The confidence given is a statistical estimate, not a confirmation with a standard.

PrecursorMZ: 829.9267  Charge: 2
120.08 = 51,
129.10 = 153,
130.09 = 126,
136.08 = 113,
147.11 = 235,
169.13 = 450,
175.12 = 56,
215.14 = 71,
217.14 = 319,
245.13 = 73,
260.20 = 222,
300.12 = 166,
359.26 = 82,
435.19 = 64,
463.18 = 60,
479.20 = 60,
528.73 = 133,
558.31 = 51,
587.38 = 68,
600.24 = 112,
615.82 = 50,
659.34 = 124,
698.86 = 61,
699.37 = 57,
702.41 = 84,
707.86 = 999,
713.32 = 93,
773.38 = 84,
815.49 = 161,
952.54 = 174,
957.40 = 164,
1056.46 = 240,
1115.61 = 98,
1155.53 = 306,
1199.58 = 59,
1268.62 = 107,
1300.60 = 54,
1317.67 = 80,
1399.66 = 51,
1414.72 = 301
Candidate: LMPSDYHLDEVVIK (confidence 0.99)
Modifications: none
Elemental formula: C75H119N17O23S
Calculated mass: 1657.8385 Da
Precursor error: +0.2 ppm
Intensity explained: 70%
Cleavages seen: 12 of 13
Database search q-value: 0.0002
Neutral mass: 1657.839 Da
Peaks accounted for:
m/z 707.86: y12++
m/z 217.14: a2
m/z 1414.72: y12
m/z 147.11: y1
m/z 260.20: y2
m/z 952.54: y8
m/z 300.12: int. PSD
m/z 815.49: y7
m/z 129.10: y1-H2O
m/z 130.09: y1-NH3
m/z 659.34: y11++
m/z 136.08: Y immonium
m/z 600.24: int. PSDYH
m/z 1115.61: y9
m/z 713.32: int. PSDYHL
m/z 702.41: y6
m/z 773.38: y13++
m/z 359.26: y3
m/z 1317.67: y11
m/z 245.13: b2
m/z 587.38: y5
m/z 698.86: y12-H2O++
m/z 463.18: int. PSDY
m/z 1300.60: b11
m/z 1399.66: b12
m/z 558.31: y9++
m/z 615.82: y10++

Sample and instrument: The biological source of the sample is Segatella baroniae B14. Enzymatic digestion was performed using trypsin. Note that the data were acquired on Q Exactive HF with HCD fragmentation.